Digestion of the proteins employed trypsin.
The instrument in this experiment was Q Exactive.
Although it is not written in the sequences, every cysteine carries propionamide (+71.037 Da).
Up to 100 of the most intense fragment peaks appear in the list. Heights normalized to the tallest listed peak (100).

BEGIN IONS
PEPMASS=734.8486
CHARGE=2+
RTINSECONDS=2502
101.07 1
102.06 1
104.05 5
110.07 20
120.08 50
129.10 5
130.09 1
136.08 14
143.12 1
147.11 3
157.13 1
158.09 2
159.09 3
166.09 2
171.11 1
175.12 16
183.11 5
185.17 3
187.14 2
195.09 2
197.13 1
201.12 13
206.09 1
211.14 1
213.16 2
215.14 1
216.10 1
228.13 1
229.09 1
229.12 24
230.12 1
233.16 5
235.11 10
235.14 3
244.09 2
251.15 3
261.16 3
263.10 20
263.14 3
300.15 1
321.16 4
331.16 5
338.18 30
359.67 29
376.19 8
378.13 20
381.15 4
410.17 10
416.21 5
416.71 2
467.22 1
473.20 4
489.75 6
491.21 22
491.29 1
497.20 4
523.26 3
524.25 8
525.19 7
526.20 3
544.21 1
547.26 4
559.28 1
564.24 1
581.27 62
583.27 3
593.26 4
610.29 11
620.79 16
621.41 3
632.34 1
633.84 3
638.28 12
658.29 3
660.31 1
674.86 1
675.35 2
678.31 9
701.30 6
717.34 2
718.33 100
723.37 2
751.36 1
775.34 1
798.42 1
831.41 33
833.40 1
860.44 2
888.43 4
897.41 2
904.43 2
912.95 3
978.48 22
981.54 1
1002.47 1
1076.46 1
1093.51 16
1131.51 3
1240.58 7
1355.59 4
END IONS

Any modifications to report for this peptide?
No, there is none to report.

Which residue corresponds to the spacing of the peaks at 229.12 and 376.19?
Between the peaks lies a gap of 147.07, matching phenylalanine (F), for which the residue mass is 147.07.

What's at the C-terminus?
R, arginine.

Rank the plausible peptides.
LDFDFIHGGEYR - almost certain

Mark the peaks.
718.33 is y6 | 581.27 is y5 | 120.08 is imm(F) | 831.41 is y7 | 338.18 is y2 | 359.67 is y6++ | 229.12 is b2 | 491.21 is b4 | 978.48 is y8 | 378.13 is internal DFD | 263.10 is internal DF | 110.07 is imm(H) | 175.12 is y1 | 620.79 is y10++ | 1093.51 is y9 | 136.08 is imm(Y) | 201.12 is a2 | 638.28 is b5 | 610.29 is a5 | 410.17 is internal FDF | 235.11 is internal DF-CO | 678.31 is y11++ | 376.19 is b3 | 524.25 is y4 | 1240.58 is y10 | 701.30 is y6-NH3 | 489.75 is y8++ | 416.21 is y7++ | 233.16 is internal FI-CO | 321.16 is y2-NH3 | 1355.59 is y11 | 547.26 is y9++ | 381.15 is internal HGGE | 473.20 is b4-H2O | 888.43 is b7 | 251.15 is internal IH | 1131.51 is b10 | 261.16 is internal FI | 523.26 is internal FDFI | 158.09 is y1-NH3 | 723.37 is a6 | 195.09 is internal HG | 244.09 is internal GGE | 102.06 is imm(E) | 1002.47 is b9 | 467.22 is y3 | 751.36 is b6 | 564.24 is y5-NH3

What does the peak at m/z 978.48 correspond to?
Assignment for m/z 978.48: y8, i.e. the last 8 residues (FIHGGEYR), charge 1+.

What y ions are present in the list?
y1, y2, y3, y4, y5, y6, y7, y8, y9, y10 and y11.

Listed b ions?
b2, b3, b4, b5, b6, b7, b9 and b10.

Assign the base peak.
You are looking at y6 at m/z 718.33, which corresponds to the last 6 residues (HGGEYR), charge 1+.